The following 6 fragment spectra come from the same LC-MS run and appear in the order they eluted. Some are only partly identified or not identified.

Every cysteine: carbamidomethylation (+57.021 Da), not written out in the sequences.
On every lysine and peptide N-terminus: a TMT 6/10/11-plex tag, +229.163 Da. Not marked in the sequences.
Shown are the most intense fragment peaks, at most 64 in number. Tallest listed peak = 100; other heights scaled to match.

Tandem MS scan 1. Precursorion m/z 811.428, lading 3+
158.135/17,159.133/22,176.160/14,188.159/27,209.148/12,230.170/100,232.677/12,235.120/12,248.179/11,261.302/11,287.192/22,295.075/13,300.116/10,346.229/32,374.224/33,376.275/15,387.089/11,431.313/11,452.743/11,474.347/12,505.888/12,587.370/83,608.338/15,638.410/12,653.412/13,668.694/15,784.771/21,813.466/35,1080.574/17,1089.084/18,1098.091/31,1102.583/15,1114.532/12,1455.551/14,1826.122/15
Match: GSPHSEGGKRS(+79.97)PEPNK with an M+1 precursor (favoured, 70%); alternatively GSPHS(+79.97)EGGKRSPEPNK with an M+1 precursor (outside chance, 15%)
Observed mass: 2431.262 Da (M+1 peak)
Peak assignments, assuming the first: 230.170 is tag ion; 287.192 is b1; 346.229 is a2; 374.224 is b2; 376.275 is y1; 587.370 is y3; 608.338 is b4; 813.466 is y5

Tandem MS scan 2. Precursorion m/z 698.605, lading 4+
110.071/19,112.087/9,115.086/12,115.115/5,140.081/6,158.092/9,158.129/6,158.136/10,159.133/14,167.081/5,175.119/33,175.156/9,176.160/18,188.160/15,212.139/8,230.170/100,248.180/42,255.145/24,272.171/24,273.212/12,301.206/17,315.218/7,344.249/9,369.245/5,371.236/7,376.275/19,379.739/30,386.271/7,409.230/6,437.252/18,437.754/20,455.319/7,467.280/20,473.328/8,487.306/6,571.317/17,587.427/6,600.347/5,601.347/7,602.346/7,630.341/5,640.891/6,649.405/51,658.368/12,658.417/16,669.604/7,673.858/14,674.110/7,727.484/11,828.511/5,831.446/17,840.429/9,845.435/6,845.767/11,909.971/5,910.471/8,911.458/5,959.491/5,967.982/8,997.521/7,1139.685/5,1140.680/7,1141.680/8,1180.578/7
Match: AGQSDPFLGMIMGLGGGMDFDSK with an M+2 precursor (uncertain, 50%)
Observed mass: 2790.391 Da (M+2 peak)
Peak assignments: 230.170 is tag ion; 273.212 is a1; 301.206 is b1; 376.275 is y1; 840.429 is y5

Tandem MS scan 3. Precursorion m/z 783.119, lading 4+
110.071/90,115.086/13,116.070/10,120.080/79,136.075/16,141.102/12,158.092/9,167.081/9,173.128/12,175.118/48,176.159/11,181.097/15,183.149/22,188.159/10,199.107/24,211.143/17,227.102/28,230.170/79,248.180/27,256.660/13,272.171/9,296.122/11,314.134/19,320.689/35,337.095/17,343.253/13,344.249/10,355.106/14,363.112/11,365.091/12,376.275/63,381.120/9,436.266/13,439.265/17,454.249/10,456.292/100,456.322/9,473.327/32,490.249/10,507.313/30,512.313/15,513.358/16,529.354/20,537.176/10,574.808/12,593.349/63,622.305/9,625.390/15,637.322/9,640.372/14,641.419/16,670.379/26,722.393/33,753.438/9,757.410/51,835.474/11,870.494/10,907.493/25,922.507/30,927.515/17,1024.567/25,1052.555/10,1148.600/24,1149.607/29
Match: RGS(+79.97)QPST(+79.97)PRLS(+79.97)PTFPESIEHPLAR (outside chance, 35%); alternatively RGS(+79.97)QPS(+79.97)T(+79.97)PRLSPTFPESIEHPLAR (outside chance, 20%); alternatively RGS(+79.97)QPS(+79.97)TPRLS(+79.97)PTFPESIEHPLAR (outside chance, 15%); alternatively RGS(+79.97)QPSTPRLS(+79.97)PT(+79.97)FPESIEHPLAR (outside chance, 10%)
Observed mass: 3128.447 Da
Peak assignments, assuming the first: 110.071 is Imm-H; 120.080 is Imm-F; 158.092 is y1-NH3; 175.118 is y1; 230.170 is tag ion; 256.660 is b3-H3PO4++; 296.122 is PES-H2O internal; 314.134 is PES internal; 320.689 is b4-H3PO4++; 439.265 is y4-NH3; 456.292 is y4; 512.313 is b3-H3PO4; 574.808 is y10++; 593.349 is y5; 640.372 is b4-H3PO4; 722.393 is y6; 835.474 is y7; 922.507 is y8; 1148.600 is y10; 1149.607 is y10 isotope

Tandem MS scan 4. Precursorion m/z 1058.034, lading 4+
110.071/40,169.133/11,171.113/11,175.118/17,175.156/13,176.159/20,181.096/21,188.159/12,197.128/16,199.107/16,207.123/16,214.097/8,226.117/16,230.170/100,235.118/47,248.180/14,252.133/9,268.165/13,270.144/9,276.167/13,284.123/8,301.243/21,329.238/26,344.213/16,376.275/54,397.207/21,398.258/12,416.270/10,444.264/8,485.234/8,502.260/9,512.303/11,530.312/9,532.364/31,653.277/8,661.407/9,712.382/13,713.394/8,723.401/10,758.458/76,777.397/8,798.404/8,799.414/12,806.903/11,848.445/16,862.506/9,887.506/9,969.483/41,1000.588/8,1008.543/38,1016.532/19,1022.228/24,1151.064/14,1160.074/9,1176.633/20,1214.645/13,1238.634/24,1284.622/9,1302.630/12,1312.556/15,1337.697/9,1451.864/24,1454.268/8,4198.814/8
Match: VSNAES(+79.97)ST(+79.97)PKEEPSSIEDRDPQILLEPEGVK with an M+1 precursor (outside chance, 30%); alternatively VSNAES(+79.97)S(+79.97)TPKEEPSSIEDRDPQILLEPEGVK with an M+1 precursor (outside chance, 10%); alternatively VSNAESS(+79.97)T(+79.97)PKEEPSSIEDRDPQILLEPEGVK with an M+1 precursor (outside chance, 10%); alternatively VSNAES(+79.97)STPKEEPS(+79.97)SIEDRDPQILLEPEGVK with an M+1 precursor (outside chance, 10%)
Observed mass: 4228.107 Da (M+1 peak)
Peak assignments, assuming the first: 230.170 is tag ion; 284.123 is PEG internal; 301.243 is a1; 329.238 is b1; 376.275 is y1; 398.258 is b2-H2O; 416.270 is b2; 512.303 is b3-H2O; 530.312 is b3; 532.364 is y3; 661.407 is y4; 712.382 is b5-H2O; 758.458 is y5; 799.414 is b6-H3PO4; 887.506 is y6; 1000.588 is y7; 1451.864 is y11

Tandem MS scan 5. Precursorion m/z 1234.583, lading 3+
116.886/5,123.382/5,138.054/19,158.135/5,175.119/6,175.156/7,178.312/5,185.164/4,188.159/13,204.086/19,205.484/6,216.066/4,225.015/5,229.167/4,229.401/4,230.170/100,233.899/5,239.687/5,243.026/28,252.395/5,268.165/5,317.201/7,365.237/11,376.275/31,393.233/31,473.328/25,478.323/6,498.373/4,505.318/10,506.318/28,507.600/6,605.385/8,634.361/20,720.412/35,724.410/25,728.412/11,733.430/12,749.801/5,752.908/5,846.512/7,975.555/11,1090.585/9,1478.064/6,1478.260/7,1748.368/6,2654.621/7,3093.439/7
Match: YLVDGTKPNAGSEEIS(+79.97)S(+79.97)EDDELVEEK with an M+1 precursor (outside chance, 15%); alternatively YLVDGT(+79.97)KPNAGSEEISS(+79.97)EDDELVEEK with an M+1 precursor (outside chance, 15%); alternatively YLVDGT(+79.97)KPNAGSEEIS(+79.97)SEDDELVEEK with an M+1 precursor (outside chance, 15%); alternatively YLVDGTKPNAGS(+79.97)EEISS(+79.97)EDDELVEEK with an M+1 precursor (outside chance, 15%)
Observed mass: 3700.727 Da (M+1 peak)
Peak assignments, assuming the first: 230.170 is tag ion; 365.237 is a1; 376.275 is y1; 393.233 is b1; 478.323 is a2; 505.318 is y2; 506.318 is b2; 605.385 is b3; 634.361 is y3; 720.412 is b4; 733.430 is y4; 846.512 is y5; 975.555 is y6; 1090.585 is y7

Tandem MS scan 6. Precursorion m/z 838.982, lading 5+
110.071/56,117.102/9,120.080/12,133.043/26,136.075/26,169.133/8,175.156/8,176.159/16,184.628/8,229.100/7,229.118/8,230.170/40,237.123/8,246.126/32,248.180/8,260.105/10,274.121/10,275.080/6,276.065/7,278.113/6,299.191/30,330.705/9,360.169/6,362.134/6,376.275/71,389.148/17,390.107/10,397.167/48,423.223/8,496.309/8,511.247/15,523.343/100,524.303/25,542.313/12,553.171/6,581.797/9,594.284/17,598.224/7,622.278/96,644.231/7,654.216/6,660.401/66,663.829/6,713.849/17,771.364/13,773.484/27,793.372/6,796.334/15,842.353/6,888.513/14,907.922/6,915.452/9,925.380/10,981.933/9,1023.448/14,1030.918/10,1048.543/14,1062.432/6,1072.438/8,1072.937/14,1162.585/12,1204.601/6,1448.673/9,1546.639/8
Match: RSPQPPAEEDEDDFDDT(+79.97)LVAIDTYNCDLHFK (favoured, 65%); alternatively RS(+79.97)PQPPAEEDEDDFDDTLVAIDTYNCDLHFK (outside chance, 25%)
Observed mass: 4189.874 Da
Peak assignments, assuming the first: 110.071 is Imm-H; 120.080 is Imm-F; 133.043 is Imm-C(cam); 136.075 is Imm-Y; 229.118 is ID internal; 230.170 is tag ion; 275.080 is NC internal; 276.065 is CD internal; 278.113 is YN internal; 330.705 is y3++; 376.275 is y1; 389.148 is CDL internal; 390.107 is NCD internal; 523.343 is y2; 553.171 is YNCD internal; 581.797 is y7++; 660.401 is y3; 713.849 is y9++; 771.364 is y10++; 773.484 is y4; 888.513 is y5; 1048.543 is y6; 1162.585 is y7; 1448.673 is b11-NH3

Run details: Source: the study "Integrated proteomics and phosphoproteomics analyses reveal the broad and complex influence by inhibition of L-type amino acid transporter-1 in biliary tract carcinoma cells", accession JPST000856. Sample organism: Homo sapiens. Experimental condition: strain: KKU-100; material: biliary tract cancer cells; extract: IMAC phosphopeptide enrichment. Protease: trypsin. Acquired on Q Exactive.